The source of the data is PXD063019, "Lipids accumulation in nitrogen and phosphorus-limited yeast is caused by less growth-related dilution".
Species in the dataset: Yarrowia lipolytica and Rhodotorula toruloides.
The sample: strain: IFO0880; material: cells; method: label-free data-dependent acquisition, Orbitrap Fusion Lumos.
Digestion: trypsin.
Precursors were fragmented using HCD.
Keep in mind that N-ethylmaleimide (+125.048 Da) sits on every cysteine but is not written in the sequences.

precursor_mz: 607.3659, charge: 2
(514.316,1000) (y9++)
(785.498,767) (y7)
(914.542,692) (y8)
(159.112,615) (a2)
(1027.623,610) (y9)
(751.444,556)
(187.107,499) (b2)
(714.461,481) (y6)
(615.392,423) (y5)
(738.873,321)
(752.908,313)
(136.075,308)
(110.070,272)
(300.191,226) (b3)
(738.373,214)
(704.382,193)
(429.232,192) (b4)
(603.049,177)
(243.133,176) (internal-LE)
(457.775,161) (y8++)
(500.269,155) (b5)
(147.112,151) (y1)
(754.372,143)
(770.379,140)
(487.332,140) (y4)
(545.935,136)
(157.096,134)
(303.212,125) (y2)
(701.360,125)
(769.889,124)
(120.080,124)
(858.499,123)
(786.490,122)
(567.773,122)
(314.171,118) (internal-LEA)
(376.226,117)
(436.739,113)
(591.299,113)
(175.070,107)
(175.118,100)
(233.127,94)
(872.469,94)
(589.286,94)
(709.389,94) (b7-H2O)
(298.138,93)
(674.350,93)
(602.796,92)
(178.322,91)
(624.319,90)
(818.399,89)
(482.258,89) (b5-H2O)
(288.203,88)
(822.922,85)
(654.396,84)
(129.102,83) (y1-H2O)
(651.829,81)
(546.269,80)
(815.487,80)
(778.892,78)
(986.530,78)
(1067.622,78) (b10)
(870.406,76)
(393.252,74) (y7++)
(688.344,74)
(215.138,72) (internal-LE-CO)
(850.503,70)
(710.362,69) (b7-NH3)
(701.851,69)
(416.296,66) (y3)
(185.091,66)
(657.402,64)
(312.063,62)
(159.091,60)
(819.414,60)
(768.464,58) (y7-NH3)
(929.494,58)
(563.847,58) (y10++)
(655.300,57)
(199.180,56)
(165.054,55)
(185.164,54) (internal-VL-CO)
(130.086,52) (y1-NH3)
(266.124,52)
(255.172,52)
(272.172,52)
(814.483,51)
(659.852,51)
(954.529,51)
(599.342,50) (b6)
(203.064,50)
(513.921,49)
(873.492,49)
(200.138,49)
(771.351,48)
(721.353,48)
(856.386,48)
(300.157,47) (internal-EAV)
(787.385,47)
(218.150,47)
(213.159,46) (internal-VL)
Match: SVLEAVQALRK
P(correct): 0.99
Mods: none; Calculated mass: 1212.7190 Da; Backbone bonds with an ion: 10 of 10; Observed mass: 1212.717 Da; Cleavage: one end was not made by the enzyme